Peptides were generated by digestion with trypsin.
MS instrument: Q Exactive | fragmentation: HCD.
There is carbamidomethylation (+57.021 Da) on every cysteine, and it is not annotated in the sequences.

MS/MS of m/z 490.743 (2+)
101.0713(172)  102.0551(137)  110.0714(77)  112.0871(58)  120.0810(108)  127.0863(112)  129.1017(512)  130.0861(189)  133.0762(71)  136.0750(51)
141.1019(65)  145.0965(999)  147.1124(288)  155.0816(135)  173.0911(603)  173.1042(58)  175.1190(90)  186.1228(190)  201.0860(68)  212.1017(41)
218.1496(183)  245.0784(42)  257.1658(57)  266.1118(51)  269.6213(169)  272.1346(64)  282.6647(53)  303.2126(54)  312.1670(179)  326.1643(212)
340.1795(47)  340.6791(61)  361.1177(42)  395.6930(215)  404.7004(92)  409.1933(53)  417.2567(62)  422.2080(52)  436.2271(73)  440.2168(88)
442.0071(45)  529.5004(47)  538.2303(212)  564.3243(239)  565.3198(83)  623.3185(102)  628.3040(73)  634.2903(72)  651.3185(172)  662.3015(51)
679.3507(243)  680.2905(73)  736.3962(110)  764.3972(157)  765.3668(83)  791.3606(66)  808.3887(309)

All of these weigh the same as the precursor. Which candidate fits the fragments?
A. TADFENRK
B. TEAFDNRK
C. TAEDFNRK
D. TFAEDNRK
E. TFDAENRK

Answer: C

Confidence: confident, 99%
Peak annotations:
- Imm-E, 102.0551
- Imm-R-NH3, 112.0871
- Imm-F, 120.0810
- y1-H2O, 129.1017
- y1-NH3, 130.0861
- a2, 145.0965
- y1, 147.1124
- b2-H2O, 155.0816
- b2, 173.0911
- internal AE, 201.0860
- internal ED, 245.0784
- y4²⁺, 282.6647
- y2, 303.2126
- y5²⁺, 340.1795
- y6-H2O²⁺, 395.6930
- y6²⁺, 404.7004
- y3, 417.2567
- y7²⁺, 440.2168
- y4, 564.3243
- y5, 679.3507
- y6-NH3, 791.3606
- y6, 808.3887